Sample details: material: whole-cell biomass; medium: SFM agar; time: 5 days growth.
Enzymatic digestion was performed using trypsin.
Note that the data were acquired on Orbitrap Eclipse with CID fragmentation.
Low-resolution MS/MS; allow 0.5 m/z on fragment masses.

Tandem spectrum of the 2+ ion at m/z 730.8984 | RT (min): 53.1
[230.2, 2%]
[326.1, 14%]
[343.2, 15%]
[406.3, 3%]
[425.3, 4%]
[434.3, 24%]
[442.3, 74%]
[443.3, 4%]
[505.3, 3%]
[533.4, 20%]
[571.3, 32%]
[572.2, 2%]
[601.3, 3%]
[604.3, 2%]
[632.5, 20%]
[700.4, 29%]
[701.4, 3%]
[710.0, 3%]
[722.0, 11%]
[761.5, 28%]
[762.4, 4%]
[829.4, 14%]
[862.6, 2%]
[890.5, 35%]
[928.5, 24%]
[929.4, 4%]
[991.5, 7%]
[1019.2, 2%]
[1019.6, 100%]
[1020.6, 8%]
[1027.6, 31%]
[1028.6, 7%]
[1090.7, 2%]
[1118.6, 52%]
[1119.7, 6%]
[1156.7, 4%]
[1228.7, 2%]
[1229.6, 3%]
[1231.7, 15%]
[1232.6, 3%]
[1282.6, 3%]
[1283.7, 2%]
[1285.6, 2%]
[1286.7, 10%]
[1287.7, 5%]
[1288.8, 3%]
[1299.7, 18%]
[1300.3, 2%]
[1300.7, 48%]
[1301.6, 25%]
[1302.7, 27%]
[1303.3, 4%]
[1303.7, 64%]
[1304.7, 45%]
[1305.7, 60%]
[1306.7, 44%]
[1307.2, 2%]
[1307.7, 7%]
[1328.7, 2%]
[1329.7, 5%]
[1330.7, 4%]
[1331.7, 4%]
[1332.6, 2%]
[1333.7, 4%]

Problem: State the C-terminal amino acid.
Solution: It is arginine (R).

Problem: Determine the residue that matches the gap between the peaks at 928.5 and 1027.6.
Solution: The gap is 99.1, which matches valine (V), residue mass 99.1.

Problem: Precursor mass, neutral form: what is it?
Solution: 1459.782 Da, i.e. (m/z − 1.00728) × 2.

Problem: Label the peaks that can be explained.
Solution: {"y3 +PAR": 343.2, "y4 +V": 442.3, "y5 +E": 571.3, "y6 +E": 700.4, "y7 +E": 829.4, "y8 +V": 928.5, "y9 +V": 1027.6, "b1 +(tmtpro)-E": 434.3, "b2 +V": 533.4, "b3 +V": 632.5, "b4 +E": 761.5, "b5 +E": 890.5, "b6 +E": 1019.6, "b7 +V": 1118.6, "b9 +PA": 1286.7, "y3-NH3": 326.1, "y4-NH3": 425.3, "a1": 406.3, "a2": 505.3, "a6": 991.5, "parent-H2O++": 722.0, "y4 13C": 443.3, "y5 13C": 572.2, "y6 13C": 701.4, "b4 13C": 762.4, "y8 13C": 929.4, "b6 13C": 1020.6, "y9 13C": 1028.6, "b7 13C": 1119.7, "b9 13C": 1287.7}

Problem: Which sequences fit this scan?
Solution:
- (tmtpro)-EVVEEEVPAR: near certain, 99%

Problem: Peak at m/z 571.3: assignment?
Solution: The ion y5 gives the peak at m/z 571.3; it corresponds to the last 5 residues (EVPAR), charge 1+.

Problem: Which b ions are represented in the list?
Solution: b1, b2, b3, b4, b5, b6, b7 and b9.

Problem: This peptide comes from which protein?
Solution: Zinc protease (KY5_5973, A0A291QH06), residues 252 to 261 (shared; other genes: 1).